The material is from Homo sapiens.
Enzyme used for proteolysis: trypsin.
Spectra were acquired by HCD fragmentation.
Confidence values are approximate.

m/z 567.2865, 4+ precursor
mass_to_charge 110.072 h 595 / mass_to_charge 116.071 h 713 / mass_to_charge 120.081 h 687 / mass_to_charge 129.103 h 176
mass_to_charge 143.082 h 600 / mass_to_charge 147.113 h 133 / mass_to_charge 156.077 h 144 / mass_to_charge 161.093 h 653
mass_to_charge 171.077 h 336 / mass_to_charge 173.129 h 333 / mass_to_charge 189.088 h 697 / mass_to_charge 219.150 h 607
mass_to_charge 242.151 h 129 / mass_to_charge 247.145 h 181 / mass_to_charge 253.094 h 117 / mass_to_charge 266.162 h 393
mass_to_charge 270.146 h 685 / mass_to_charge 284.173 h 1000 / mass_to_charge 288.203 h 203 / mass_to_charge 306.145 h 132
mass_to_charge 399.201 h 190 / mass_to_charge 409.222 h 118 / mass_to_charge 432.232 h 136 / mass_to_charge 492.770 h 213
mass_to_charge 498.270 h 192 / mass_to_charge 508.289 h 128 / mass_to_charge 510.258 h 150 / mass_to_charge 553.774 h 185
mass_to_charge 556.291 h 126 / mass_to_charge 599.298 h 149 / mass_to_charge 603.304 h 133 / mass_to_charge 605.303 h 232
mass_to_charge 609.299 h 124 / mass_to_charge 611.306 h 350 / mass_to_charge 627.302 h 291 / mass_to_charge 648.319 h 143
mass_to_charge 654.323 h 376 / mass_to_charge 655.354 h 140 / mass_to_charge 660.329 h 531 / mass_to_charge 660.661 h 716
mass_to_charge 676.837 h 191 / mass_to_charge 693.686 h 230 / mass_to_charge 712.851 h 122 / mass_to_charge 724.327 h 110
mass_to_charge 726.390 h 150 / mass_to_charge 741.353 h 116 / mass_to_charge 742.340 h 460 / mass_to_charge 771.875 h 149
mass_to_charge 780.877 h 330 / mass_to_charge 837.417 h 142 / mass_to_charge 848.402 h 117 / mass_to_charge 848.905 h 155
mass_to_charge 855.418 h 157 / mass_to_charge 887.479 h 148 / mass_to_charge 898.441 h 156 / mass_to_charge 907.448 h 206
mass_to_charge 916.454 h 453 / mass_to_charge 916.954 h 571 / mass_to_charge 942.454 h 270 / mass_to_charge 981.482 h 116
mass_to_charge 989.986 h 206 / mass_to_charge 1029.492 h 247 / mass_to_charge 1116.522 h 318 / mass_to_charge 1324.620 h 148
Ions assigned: 110.072 (Imm-H), 120.081 (Imm-F), 129.103 (y1-H2O), 147.113 (y1), 161.093 (a2), 171.077 (b2-H2O), 189.088 (b2), 219.150 (int VF-CO), 247.145 (int VF), 253.094 (int DH), 266.162 (y2-H2O), 270.146 (b3-H2O), 284.173 (y2), 306.145 (int FGT), 399.201 (y3), 409.222 (int GTLH), 498.270 (y4), 609.299 (y5-H2O), 611.306 (y17(3+)), 660.329 (y18(3+)), 660.661 (y18(3+) isotope), 724.327 (y6-H2O), 742.340 (y6), 771.875 (y14-H2O(2+)), 780.877 (y14(2+)), 837.417 (y15(2+)), 855.418 (y7), 907.448 (y17-H2O(2+)), 916.454 (y17(2+)), 916.954 (y17(2+) isotope), 942.454 (y8), 981.482 (y18-NH3(2+)), 989.986 (y18(2+)), 1029.492 (y9), 1116.522 (y10), 1324.620 (y12)
Ranked matches: {"STVFGTLHVAHSSSLDEVDHK": "firm, 99%"}
Elemental formula: C98H152N28O34 | Monoisotopic mass: 2265.1026 Da | Error: +6.3 ppm | Matched intensity: 68% | Bond coverage: 15 of 20 | Protein match: Stromal interaction molecule 2 (STIM2, Q9P246) | Organism: Homo sapiens